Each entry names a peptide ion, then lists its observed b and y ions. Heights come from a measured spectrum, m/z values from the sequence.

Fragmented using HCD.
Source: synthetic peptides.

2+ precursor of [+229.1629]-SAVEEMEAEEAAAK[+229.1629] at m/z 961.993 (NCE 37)
317.202 57 b1+
376.276 92 y1+
388.239 100 b2+
447.313 68 y2+
487.308 72 b3+
518.350 51 y3+
589.387 51 y4+
616.350 76 b4+
718.430 33 y5+
745.393 96 b5+
847.472 23 y6+
876.433 43 b6+
918.509 36 y7+
1005.476 65 b7+
1047.552 18 y8+
1076.513 35 b8+
1178.592 19 y9+
1205.556 34 b9+
1307.635 14 y10+
1334.598 31 b10+
1405.635 22 b11+
1436.678 15 y11+
1476.673 15 b12+
1535.746 7 y12+
1547.710 5 b13+
1606.783 4 y13+

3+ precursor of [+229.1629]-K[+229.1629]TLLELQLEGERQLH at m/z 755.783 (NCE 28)
156.077 100 y1+
269.161 7 y2+
294.218 5 b1++
344.742 7 b2++
370.196 5 y6++
397.219 2 y3+
401.284 24 b3++
434.717 2 y7++
457.826 27 b4++
491.259 7 y8++
522.347 78 b5++
553.320 12 y4+
555.289 5 y9++
578.889 59 b6++
611.831 10 y10++
642.918 93 b7++
676.352 2 y11++
682.363 2 y5+
699.460 32 b8++
739.385 34 y6+
763.982 39 b9++
792.492 5 b10++
801.560 5 b3+
857.014 10 b11++
868.427 29 y7+
914.644 2 b4+
935.064 7 b12++
981.511 24 y8+
999.093 15 b13++
1043.687 10 b5+
1055.635 73 b14++
1109.570 17 y9+
1156.771 5 b6+
1222.654 7 y10+
1351.696 5 y11+

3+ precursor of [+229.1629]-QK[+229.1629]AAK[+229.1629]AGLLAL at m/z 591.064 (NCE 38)
132.102 14 y1+
203.139 19 y2+
358.247 14 b2++
393.766 9 b3++
429.284 19 b4++
486.329 100 y5+
528.853 5 y9++
557.366 2 y6+
607.913 9 b5++
643.432 7 b6++
671.942 30 b7++
707.482 28 y10++
715.487 7 b2+
728.484 49 b8++
785.026 19 b9++
820.545 7 b10++
914.624 5 y7+
985.661 2 y8+
1056.698 5 y9+

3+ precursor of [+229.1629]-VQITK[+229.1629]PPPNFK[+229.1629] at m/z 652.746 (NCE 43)
329.239 72 b1+
367.724 14 y4++
376.276 44 y1+
416.250 36 y5++
457.297 100 b2+
464.776 8 y6++
514.847 69 b5++
523.344 35 y2+
563.373 12 b6++
570.381 40 b3+
637.387 23 y3+
671.429 32 b4+
717.448 7 b9++
734.440 80 y4+
831.493 77 y5+
928.545 62 y6+
1028.687 4 b5+

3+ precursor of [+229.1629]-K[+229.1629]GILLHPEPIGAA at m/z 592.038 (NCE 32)
161.092 3 y2+
218.114 2 y3+
331.198 2 y4+
379.270 3 b3++
428.250 28 y5+
435.812 11 b4++
492.355 43 b5++
560.884 100 b6++
587.428 2 b1+
609.410 4 b7++
654.346 4 y7+
673.932 55 b8++
722.458 1 b9++
757.534 2 b3+
779.000 3 b10++
807.511 3 b11++
870.618 5 b4+
983.702 12 b5+
1120.761 3 b6+

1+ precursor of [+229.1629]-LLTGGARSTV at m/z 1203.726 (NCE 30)
343.254 56 b1+
456.338 74 b2+
462.267 13 y4+
533.304 7 y5+
557.386 65 b3+
590.326 13 y6+
614.407 27 b4+
647.347 32 y7+
671.429 29 b5+
742.466 40 b6+
748.395 17 y8+
861.479 14 y9+
898.567 100 b7+
985.599 31 b8+
1086.647 36 b9+

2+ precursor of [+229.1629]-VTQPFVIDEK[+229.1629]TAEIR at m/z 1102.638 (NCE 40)
175.119 45 y1+
288.203 45 y2+
329.239 100 b1+
417.246 4 y3+
430.286 72 b2+
488.283 8 y4+
558.345 61 b3+
589.330 6 y5+
802.466 14 b5+
823.969 7 y12++
901.534 14 b6+
946.588 17 y6+
1075.631 49 y7+
1129.646 7 b8+
1646.932 6 y12+

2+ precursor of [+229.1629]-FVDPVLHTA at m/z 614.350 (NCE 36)
191.103 5 y2+
328.162 22 y3+
377.239 12 b1+
441.246 3 y4+
476.307 11 b2+
519.303 7 b7++
569.827 6 b8++
591.334 100 b3+
637.367 4 y6+
688.387 17 b4+
787.455 54 b5+
900.539 47 b6+

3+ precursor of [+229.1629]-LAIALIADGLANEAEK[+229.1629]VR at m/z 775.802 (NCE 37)
175.119 18 y1+
274.187 3 y2+
316.226 11 y3++
343.254 30 b1+
380.748 2 y4++
414.291 37 b2+
416.266 14 y5++
480.787 4 y6++
527.375 32 b3+
537.809 7 y7++
573.327 12 y8++
598.413 52 b4+
629.869 5 y9++
631.445 6 y3+
658.380 100 y10++
711.497 73 b5+
715.894 9 y11++
751.412 16 y12++
760.488 5 y4+
807.954 16 y13++
824.581 29 b6+
831.525 13 y5+
864.496 14 y14++
895.618 10 b7+
900.015 23 y15++
956.557 14 y16++
960.568 8 y6+
992.075 19 y17++
1010.645 33 b8+
1026.609 4 b16++
1067.666 20 b9+
1074.610 21 y7+
1076.143 9 b17++
1145.648 27 y8+
1180.750 5 b10+
1251.787 3 b11+
1258.732 4 y9+
1315.753 20 y10+
1365.830 1 b12+
1430.780 15 y11+
1494.873 2 b13+
1501.817 27 y12+
1614.901 10 y13+
1694.953 1 b15+
1727.985 4 y14+
1799.022 3 y15+

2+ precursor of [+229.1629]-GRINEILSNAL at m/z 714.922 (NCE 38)
132.102 7 y1+
203.139 12 y2+
317.182 2 y3+
400.235 51 b5++
404.214 1 y4+
443.293 9 b2+
456.777 35 b6++
513.319 44 b7++
556.835 49 b8++
613.856 100 b9++
649.375 33 b10++
670.420 3 b4+
799.462 19 b5+
912.546 13 b6+
1025.630 9 b7+
1112.662 7 b8+
1226.705 6 b9+
1297.743 1 b10+

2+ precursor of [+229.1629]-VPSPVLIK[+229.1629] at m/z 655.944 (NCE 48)
329.239 96 b1+
376.276 100 y1+
426.291 4 b2+
489.360 47 y2+
513.323 9 b3+
602.444 32 y3+
701.512 4 y4+
709.445 3 b5+
798.565 7 y5+
822.529 1 b6+
885.597 2 y6+
982.650 2 y7+